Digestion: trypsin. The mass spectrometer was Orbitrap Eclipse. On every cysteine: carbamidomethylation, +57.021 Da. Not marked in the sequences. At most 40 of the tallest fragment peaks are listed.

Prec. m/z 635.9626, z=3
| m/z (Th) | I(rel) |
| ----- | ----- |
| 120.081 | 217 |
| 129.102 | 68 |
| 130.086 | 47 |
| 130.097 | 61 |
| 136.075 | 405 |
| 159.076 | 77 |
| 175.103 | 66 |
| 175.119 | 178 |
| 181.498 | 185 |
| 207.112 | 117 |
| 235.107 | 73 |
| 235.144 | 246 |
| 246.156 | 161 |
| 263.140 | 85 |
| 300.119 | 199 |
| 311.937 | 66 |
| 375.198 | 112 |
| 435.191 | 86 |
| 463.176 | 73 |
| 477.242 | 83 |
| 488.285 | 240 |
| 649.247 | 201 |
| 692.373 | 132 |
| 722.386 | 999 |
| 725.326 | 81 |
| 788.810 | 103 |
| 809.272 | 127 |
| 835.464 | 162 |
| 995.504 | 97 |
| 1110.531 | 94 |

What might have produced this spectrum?
VYPSDYADCISFLEAR - 0.99

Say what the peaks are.
722.386: y6
136.075: Imm-Y
235.144: a2
488.285: y4
120.081: Imm-F
649.247: PSDYAD internal
300.119: PSD internal
175.119: y1
835.464: y7
246.156: y2
207.112: YA-CO internal
375.198: y3
995.504: y8
1110.531: y9
263.140: b2
725.326: b6
235.107: YA internal

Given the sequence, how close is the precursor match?
Calculation gives m/z 635.9611, hence an error of +2.4 ppm.

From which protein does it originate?
HotDog ACOT-type domain-containing protein (TGME49_265360, S8EZA3), residues 487 to 502.